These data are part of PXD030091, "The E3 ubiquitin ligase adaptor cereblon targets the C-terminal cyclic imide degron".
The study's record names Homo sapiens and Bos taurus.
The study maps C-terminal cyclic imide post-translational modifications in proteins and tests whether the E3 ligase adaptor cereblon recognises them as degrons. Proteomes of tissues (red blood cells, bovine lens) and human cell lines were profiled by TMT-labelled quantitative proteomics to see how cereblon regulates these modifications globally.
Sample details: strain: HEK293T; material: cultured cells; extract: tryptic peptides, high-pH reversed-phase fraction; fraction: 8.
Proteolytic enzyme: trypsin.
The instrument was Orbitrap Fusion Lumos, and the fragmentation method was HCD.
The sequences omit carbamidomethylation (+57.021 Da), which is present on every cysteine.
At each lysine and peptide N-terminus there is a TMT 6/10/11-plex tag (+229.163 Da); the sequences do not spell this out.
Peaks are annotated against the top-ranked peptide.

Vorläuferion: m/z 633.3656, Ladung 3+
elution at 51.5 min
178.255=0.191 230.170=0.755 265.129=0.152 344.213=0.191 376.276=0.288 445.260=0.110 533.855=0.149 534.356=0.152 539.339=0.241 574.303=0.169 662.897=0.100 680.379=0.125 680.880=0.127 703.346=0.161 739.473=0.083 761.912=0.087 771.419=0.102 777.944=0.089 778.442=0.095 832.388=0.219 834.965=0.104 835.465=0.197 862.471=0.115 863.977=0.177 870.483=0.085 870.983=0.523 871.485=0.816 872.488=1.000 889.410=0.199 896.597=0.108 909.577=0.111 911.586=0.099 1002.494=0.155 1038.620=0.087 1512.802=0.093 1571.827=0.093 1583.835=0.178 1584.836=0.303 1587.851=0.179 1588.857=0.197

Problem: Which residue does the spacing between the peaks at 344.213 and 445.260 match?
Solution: A difference of 101.047 is observed; it matches threonine (T), residue mass 101.048.

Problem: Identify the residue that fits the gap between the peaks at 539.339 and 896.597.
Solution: The two peaks differ by 357.258; this matches lysine (K) with a TMT 6/10/11-plex tag, residue mass 357.258.

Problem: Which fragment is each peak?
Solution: 376.276 -> y1 +K, 539.339 -> y2 +Y, 896.597 -> y3 +K, 533.855 -> y5++ +GL, 662.897 -> y7++ +EE, 777.944 -> y9++ +TE, 344.213 -> b1 +N, 445.260 -> b2 +T, 574.303 -> b3 +E, 703.346 -> b4 +E, 832.388 -> b5 +E, 889.410 -> b6 +G, 1002.494 -> b7 +L, 680.379 -> b8++ +K, 761.912 -> b9++ +Y, 230.170 -> tag ion, 534.356 -> y5++ M+1, 680.880 -> b8++ M+1, 778.442 -> y9++ M+1

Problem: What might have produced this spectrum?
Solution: NTEEEGLKYK - 0.99

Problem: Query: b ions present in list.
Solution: b1, b2, b3, b4, b5, b6, b7, b8 and b9.